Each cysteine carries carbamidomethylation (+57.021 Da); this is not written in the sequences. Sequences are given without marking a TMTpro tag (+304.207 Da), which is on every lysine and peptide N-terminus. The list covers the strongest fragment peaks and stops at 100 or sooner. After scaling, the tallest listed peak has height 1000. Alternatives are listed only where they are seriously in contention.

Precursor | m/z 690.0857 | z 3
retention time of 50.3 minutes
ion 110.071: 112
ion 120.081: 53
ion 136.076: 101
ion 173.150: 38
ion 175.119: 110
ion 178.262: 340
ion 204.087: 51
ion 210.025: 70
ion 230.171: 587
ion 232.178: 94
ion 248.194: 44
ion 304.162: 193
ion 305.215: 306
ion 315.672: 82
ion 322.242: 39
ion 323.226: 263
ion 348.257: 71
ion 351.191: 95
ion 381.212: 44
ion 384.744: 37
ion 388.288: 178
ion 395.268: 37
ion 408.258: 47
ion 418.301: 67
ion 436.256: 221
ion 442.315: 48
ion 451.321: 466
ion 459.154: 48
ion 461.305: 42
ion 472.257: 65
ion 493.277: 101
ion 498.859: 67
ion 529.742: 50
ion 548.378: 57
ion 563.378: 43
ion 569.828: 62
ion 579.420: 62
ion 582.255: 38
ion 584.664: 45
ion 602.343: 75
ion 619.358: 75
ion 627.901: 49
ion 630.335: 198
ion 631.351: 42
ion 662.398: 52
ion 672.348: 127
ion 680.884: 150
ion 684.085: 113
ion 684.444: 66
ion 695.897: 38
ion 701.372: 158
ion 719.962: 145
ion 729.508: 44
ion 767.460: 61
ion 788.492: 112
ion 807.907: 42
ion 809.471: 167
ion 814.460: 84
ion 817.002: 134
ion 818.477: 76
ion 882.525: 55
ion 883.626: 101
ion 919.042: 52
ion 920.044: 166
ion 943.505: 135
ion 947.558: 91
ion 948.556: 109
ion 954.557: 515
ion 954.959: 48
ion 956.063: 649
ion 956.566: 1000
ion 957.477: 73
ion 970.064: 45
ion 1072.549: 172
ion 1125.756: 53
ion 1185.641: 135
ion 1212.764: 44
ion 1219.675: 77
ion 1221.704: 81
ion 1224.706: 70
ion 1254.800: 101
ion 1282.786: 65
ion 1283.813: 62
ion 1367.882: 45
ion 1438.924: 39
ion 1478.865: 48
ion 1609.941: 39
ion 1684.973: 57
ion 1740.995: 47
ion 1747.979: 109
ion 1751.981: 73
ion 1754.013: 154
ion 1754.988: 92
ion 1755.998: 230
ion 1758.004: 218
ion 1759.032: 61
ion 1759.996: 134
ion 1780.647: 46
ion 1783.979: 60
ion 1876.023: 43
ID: MGHALEEIKK [confident, 99%]
Modified residues: only the fixed ones
Chemical formula: C74[13C]21H161N17[15N]6O24S
Matched intensity: 31%
Backbone bonds with an ion: 9 of 9
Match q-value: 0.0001
From protein: KH domain-containing, RNA-binding, signal transduction-associated protein 3 (Khdrbs3, Q9R226)
Location: 144-153
Protein's organism: Mus musculus
Order not fixed by the main ion series: none
Peak labels: 110.071 (immonium H) | 305.215 (intact tag) | 315.672 (b3++) | 351.191 (b4++) | 408.258 (a1) | 436.256 (b1) | 442.315 (y2++) | 451.321 (y1) | 472.257 (b6++) | 493.277 (b2) | 498.859 (y3++) | 563.378 (y4++) | 602.343 (a3) | 627.901 (y5++) | 630.335 (b3) | 684.085 (prec-H2O+++) | 684.444 (y6++) | 701.372 (b4) | 719.962 (y7++) | 788.492 (y8++) | 809.471 (b9++) | 814.460 (b5) | 817.002 (y9++) | 883.626 (y2) | 943.505 (b6) | 1072.549 (b7) | 1125.756 (y4) | 1185.641 (b8) | 1254.800 (y5) | 1367.882 (y6) | 1438.924 (y7)

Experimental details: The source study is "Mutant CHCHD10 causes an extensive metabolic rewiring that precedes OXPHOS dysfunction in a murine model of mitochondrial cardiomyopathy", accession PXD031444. The sample was prepared from Mus musculus. Recorded for this sample: material: heart. Protease: trypsin. Spectra were acquired by HCD fragmentation; the instrument was Orbitrap Fusion Lumos.